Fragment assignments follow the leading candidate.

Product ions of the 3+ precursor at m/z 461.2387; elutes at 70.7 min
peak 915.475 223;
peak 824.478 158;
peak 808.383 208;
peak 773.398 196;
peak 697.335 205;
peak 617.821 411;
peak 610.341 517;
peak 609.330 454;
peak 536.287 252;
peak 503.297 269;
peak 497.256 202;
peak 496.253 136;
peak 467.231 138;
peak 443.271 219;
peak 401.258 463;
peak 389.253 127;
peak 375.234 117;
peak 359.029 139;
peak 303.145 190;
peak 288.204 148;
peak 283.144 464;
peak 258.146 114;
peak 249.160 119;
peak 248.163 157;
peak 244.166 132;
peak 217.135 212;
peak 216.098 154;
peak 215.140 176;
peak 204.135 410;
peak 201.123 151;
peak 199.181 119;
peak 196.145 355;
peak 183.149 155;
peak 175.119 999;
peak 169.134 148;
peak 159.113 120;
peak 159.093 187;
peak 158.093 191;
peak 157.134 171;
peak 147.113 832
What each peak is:
m/z 175.119: y(1) +R
m/z 288.204: y(2) +L
m/z 389.253: y(3) +T
m/z 503.297: y(4) +N
m/z 915.475: y(7) +PWE
m/z 536.287: y(8)^2 +R
m/z 617.821: y(9)^2 +Y
m/z 158.093: y(1)-NH3
m/z 283.144: a(2)
m/z 159.093: immonium W
Likeliest peptide: FYRPWENTLR - confident
Modified residues: none; Theoretical neutral mass: 1380.6939 Da; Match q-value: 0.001; Protein's organism: Bombyx mori; Observed mass: 1380.694 Da; Specificity: one end was not made by the enzyme; Stretches of unproven order: P4-E6

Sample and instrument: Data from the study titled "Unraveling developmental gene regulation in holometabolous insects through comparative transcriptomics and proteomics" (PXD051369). The sample was sourced from Bombyx mori. Sample details: material: whole animal; time: egg, freshly laid (white); stage: egg. Proteolysis was carried out with trypsin. Acquired on Orbitrap Exploris 480 with HCD.